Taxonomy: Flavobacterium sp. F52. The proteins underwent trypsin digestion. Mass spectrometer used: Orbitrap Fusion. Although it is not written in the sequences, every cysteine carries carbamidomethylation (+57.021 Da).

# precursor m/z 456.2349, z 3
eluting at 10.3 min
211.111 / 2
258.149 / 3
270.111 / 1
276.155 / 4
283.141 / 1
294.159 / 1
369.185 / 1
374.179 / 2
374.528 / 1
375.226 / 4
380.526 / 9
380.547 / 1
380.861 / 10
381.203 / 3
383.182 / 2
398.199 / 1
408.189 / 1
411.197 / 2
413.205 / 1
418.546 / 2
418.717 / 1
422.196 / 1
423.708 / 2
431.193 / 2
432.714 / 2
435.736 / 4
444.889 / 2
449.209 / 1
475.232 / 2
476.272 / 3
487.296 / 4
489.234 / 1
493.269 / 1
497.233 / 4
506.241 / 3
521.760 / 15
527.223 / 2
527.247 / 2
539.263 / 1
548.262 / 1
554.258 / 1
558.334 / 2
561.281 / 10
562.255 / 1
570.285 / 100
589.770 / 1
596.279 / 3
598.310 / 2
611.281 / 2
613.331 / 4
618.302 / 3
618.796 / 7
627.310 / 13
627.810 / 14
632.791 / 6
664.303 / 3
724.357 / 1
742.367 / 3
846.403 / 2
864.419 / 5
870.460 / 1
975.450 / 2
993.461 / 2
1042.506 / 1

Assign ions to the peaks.
211.111: b2-NH3
258.149: y2-H2O
276.155: y2
375.226: y3
380.526: y10+++
380.861: y10+++ 13C
398.199: int(PGDK)
435.736: y7++
476.272: y4
497.233: b5
521.760: y9++
527.247: int(PGDKE)
561.281: y10-H2O++
570.285: y10++
613.331: y5
618.302: y11-H2O++
618.796: y11-NH3++
627.310: y11++
627.810: y11++ 13C
664.303: int(PGDKEH)
724.357: y6-H2O
742.367: y6
870.460: y7
975.450: b9-NH3
1042.506: y9

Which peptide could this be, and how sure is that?
INPGDKEHTVEK [confident, 99%]